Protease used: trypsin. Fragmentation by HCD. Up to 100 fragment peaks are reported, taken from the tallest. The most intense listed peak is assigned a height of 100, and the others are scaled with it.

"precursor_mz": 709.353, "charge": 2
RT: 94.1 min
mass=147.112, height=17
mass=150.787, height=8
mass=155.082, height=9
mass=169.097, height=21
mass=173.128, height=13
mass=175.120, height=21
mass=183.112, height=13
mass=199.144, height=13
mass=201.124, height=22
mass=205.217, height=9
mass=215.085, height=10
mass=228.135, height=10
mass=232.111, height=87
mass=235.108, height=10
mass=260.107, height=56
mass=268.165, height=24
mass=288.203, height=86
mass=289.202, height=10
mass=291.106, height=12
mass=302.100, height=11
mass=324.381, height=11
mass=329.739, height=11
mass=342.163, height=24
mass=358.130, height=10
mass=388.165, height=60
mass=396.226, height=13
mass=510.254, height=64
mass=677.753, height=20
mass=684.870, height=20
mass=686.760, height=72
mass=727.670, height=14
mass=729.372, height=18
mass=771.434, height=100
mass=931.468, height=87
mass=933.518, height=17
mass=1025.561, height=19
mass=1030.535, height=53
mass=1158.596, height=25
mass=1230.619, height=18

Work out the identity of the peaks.
175.120 is y1, 288.203 is y2, 771.434 is y7, 931.468 is y8, 1030.535 is y9, 1158.596 is y10, 260.107 is b2, 388.165 is b3, 232.111 is a2, 228.135 is int VQ

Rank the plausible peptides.
1. C[+57.0215]VQVC[+57.0215]PTGIDIR, high

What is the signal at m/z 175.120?
The ion at m/z 175.120 is y1, corresponding to the last residue (R), charge 1+.